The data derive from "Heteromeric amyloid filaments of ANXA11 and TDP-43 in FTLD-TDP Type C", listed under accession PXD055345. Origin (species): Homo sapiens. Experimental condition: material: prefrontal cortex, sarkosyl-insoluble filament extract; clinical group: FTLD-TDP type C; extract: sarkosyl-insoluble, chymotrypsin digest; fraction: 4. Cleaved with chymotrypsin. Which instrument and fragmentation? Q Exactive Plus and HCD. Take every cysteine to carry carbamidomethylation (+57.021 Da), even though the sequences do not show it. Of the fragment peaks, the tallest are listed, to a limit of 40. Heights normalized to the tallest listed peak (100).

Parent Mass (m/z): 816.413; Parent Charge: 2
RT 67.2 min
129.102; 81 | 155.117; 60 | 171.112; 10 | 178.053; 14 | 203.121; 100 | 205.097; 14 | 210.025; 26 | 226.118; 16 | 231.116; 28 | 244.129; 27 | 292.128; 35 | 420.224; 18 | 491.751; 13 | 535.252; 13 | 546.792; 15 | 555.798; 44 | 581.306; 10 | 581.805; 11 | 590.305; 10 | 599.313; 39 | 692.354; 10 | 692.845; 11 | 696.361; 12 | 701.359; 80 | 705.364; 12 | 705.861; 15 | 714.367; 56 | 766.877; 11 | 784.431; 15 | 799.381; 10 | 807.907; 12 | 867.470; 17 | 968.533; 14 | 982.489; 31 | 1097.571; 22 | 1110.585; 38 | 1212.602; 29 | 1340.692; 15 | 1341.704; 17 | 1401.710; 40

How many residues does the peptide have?
14 residues in total.

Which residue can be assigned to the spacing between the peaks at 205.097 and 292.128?
The match is serine (S): gap 87.031, residue mass 87.032.

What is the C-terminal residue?
W, tryptophan.

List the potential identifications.
VMPTLRQAAEDKSW
Estimated confidence: 0.99
Runners-up: none

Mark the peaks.
a2 = 203.12; y1 = 205.10; b2 = 231.12; int DK = 244.13; y2 = 292.13; y3 = 420.22; y4 = 535.25; y12-18(2+) = 692.35; y12-17(2+) = 692.85; y12(2+) = 701.36; b13-18(2+) = 705.36; b13-17(2+) = 705.86; b13(2+) = 714.37; y13(2+) = 766.88; parent-17(2+) = 807.91; b9 = 968.53; b10 = 1097.57; b11 = 1212.60; b12 = 1340.69; b12 isotope = 1341.70; y12 = 1401.71

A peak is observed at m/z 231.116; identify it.
m/z 231.116, ion b2, the first 2 residues (VM), charge 1+.